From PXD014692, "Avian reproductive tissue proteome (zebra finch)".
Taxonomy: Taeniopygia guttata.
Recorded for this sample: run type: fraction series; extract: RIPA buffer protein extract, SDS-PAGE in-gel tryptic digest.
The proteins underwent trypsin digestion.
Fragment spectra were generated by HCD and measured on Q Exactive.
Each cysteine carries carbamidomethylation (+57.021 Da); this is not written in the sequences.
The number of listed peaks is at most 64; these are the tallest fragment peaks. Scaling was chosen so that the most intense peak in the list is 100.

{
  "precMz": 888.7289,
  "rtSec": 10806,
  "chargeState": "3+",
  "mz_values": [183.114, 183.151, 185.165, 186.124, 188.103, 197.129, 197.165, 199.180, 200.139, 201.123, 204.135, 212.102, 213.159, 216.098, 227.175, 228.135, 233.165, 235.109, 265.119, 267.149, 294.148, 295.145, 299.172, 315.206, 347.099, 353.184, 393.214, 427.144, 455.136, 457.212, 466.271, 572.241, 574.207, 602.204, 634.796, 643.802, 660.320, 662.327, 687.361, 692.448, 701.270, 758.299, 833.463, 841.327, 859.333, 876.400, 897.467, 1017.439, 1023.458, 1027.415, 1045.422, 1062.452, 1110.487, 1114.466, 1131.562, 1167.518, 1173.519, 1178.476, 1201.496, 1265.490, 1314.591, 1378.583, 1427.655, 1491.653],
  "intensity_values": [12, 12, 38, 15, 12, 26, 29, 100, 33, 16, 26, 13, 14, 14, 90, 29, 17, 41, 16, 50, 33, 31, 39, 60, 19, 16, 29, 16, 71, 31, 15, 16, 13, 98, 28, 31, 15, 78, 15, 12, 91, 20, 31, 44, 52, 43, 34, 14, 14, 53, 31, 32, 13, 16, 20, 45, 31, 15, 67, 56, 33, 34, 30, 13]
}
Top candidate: [+42.0106]-CDHFVGTWKLLSSENFEDYM[+15.9949]K (very high, 99%)
Modifications: acetylation on the N-terminus and oxidation on M20
Formula: C119H170N28O38S2
Theoretical neutral mass: 2663.1672 Da
Intensity explained: 44%
Bond coverage: 13 of 20
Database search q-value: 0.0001
Protein's organism: Taeniopygia guttata
Measured neutral mass: 2663.165 Da
Fragment ions: y2 (294.15); y3 (457.21); y4 (572.24); y9 (1178.48); y10 (1265.49); y11 (1378.58); y12 (1491.65); b3 (455.14); b4 (602.20); b5 (701.27); b6 (758.30); b7 (859.33); b8 (1045.42); b9 (1173.52); b10++ (643.80); y3-CH4SO (393.21); y9-CH4SO (1114.47); y10-CH4SO (1201.50); y11-CH4SO (1314.59); b7-H2O (841.33); b8-H2O (1027.42); b10-H2O++ (634.80); a3 (427.14); a4 (574.21)